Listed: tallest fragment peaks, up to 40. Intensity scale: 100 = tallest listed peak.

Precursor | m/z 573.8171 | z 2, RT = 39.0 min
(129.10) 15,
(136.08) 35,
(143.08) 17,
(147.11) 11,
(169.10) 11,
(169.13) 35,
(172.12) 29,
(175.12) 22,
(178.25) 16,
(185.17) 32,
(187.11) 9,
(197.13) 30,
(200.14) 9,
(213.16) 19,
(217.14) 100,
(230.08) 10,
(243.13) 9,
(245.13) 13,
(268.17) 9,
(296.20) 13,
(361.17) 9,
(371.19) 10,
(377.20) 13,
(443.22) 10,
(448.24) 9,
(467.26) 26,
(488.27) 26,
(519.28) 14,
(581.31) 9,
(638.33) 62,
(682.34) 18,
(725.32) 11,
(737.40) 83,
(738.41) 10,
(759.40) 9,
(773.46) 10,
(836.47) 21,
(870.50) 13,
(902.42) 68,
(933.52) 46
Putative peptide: AAAPVVGYVSGR, secure
Chemical formula: C51H83N15O15; Theoretical neutral mass: 1145.6193 Da; Precursor error: +0.3 ppm; Share of listed intensity explained: 37%; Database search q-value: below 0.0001; Protein match: Cell elongation-specific peptidoglycan D,D-transpeptidase (Moth_0911, Q2RK11); Organism: Moorella thermoacetica; Neutral mass: 1145.620 Da
Explained peaks:
737.40  y7
638.33  y6
933.52  y9
136.08  imm(Y)
467.26  y9^2
175.12  y1
836.47  y8
143.08  b2
296.20  int(PVV)
581.31  y5
268.17  int(APV)

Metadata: The sample was taken from Moorella thermoacetica ATCC 39073. The sample: strain: ATCC 39073. Enzyme used for proteolysis: trypsin. Which instrument and fragmentation? Orbitrap Fusion Lumos and HCD.